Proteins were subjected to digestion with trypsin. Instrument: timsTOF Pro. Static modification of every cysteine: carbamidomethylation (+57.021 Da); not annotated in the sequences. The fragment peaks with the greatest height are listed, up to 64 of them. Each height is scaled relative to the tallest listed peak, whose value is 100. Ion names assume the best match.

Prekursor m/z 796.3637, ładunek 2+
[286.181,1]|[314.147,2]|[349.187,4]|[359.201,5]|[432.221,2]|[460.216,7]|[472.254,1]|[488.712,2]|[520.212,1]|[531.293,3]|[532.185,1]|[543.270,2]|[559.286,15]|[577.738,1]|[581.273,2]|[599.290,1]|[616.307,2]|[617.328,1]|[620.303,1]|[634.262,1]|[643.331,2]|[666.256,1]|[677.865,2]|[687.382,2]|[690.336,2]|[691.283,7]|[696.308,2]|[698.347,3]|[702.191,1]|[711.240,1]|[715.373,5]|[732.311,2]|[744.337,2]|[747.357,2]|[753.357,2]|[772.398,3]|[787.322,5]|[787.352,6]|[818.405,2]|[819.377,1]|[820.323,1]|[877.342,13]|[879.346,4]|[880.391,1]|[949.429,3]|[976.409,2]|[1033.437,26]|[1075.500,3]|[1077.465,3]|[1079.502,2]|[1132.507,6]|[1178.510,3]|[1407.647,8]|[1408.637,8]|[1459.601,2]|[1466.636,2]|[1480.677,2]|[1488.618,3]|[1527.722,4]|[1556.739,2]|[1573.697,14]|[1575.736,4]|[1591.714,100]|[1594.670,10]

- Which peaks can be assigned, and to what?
  314.147 b3-H2O | 359.201 y3 | 432.221 a4 | 460.216 b4 | 472.254 int(PFQV) | 488.712 y9(2+) | 531.293 a5 | 559.286 b5 | 599.290 b6-NH3 | 616.307 b6 | 634.262 y5 | 687.382 a7 | 691.283 y6 | 698.347 b7-NH3 | 715.373 b7 | 744.337 y14-NH3(2+) | 772.398 b8 | 787.352 precursor-H2O(2+) | 820.323 y7 | 877.342 y8 | 976.409 y9 | 1033.437 y10 | 1132.507 y11 | 1407.647 y13 | 1591.714 precursor

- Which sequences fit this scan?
  SPFQVGVGEGCDPSR
Match probability: 0.99
Probable co-eluting peptide: VEALTEEENQLCR/2 at m/z 795.87, with 643.331 b6 | 690.336 y5 | 819.377 y6 | 1077.465 y8 | 1178.510 y9